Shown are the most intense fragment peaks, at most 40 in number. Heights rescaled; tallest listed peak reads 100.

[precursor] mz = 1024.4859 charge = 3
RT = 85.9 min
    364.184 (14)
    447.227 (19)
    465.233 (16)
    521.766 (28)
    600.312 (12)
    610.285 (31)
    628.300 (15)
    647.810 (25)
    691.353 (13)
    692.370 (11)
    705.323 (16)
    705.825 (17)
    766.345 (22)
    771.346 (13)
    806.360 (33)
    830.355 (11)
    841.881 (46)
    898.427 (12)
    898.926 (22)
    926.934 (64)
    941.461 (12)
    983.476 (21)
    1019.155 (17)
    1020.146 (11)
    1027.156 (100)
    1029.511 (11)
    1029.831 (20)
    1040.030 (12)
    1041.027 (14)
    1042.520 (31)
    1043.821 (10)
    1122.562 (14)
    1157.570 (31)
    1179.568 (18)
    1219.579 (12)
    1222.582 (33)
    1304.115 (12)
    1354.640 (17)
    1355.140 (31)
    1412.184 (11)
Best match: SYLTYSDYLLGLAAMDPSTSHGGAPAEQR, fairly confident
PTMs: none | Chemical formula: C134H203N35O46S | Calculated mass: 3070.4342 Da | Mass error: +0.5 ppm | Order not shown by the fragments: S1-L3, S6-D7, A14-M15, P17-A24, P25-R29
Marked peaks: y5 = 600.312 | y13++ = 647.810 | y14++ +D = 705.323 | y16++ +AM = 806.360 | y17++ +A = 841.881 | y18++ +L = 898.427 | y19++ +G = 926.934 | y20++ +L = 983.476 | y21++ +L = 1040.030 | y24++ +SDY = 1222.582 | y25++ +Y = 1304.115 | y26++ +T = 1354.640 | b3 +SYL = 364.184 | b4 +T = 465.233 | b5 +Y = 628.300 | b7 +SD = 830.355 | b10 +YLL = 1219.579 | y12-H2O = 1179.568 | b4-H2O = 447.227 | b5-H2O = 610.285 | y14++ 13C = 705.825 | y18++ 13C = 898.926 | y26++ 13C = 1355.140

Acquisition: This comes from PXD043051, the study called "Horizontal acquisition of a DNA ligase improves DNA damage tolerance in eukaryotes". Taxonomy: Adineta vaga. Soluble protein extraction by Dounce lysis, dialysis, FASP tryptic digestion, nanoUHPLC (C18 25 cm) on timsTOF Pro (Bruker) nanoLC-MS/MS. Experimental condition: material: whole animal soluble protein extract. enzyme=trypsin. Measurements were performed with timsTOF Pro as the instrument.